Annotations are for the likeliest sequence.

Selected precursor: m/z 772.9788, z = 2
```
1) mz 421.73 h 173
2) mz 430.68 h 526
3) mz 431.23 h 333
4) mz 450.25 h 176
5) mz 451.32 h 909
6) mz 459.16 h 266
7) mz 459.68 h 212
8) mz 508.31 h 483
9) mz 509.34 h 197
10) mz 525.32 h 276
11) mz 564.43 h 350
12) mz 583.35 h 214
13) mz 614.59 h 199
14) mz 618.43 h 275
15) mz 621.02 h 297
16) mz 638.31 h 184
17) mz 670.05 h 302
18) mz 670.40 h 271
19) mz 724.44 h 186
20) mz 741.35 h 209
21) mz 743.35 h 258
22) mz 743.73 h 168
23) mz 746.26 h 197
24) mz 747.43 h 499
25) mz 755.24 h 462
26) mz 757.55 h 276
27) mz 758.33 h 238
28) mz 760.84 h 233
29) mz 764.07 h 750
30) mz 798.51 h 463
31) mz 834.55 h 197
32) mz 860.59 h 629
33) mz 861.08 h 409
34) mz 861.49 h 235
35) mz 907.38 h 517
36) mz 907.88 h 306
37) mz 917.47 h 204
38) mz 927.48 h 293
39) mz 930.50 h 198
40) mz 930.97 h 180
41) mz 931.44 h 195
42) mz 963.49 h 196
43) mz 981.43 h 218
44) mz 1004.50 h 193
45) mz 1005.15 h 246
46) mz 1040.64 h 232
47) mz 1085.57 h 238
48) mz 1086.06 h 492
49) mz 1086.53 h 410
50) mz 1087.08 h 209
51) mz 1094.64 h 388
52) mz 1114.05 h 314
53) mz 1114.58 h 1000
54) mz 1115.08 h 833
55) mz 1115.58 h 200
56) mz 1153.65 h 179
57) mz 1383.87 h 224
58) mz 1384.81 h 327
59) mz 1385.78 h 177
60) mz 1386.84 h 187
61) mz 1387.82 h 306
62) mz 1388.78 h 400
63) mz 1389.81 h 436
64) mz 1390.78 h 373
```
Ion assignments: y1 (451.32) | y2 (564.43) | b3 (618.43) | b4 (747.43) | parent-H2O++ (764.07) | y4 (798.51) | b5 (834.55) | y5 (927.48) | b6-H2O (963.49) | b6 (981.43) | y6 (1040.64) | b7 (1094.64) | y7 (1153.65)
Ranked matches:
1. (tmtpro)-SLLESFLK(tmtpro) (prob. 99%)
Chemical formula: C60[13C]14H123N11[15N]4O19
Monoisotopic mass: 1543.9471 Da
Matched intensity: 24%
Backbone bonds with an ion: 7 of 7
Source protein: Sorting nexin-19 (SNX19, Q92543)
Residues: 631-638
Organism: Homo sapiens
Observed mass: 1543.943 Da
Order not shown by the fragments: none

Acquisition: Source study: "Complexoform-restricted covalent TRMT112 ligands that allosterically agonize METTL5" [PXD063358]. Sample: Homo sapiens. Sample details: strain: Ramos; material: cells; extract: streptavidin enrichment of probe-labelled proteins (protein-directed ABPP); method: TMT multiplex, MS3, Orbitrap; multiplexed conditions: DMSO or competitors FWG-1A, FWG-1B, FWG-2A, FWG-2B (50 µM, 3 h) followed by alkyne probes FWG-3A, FWG-3B, FWG-4A, FWG-4B (10 µM, 1 h); fraction: 10. The proteins were cleaved with trypsin. Frag. method: CID. The fragment scans are low resolution (about ±0.5 m/z).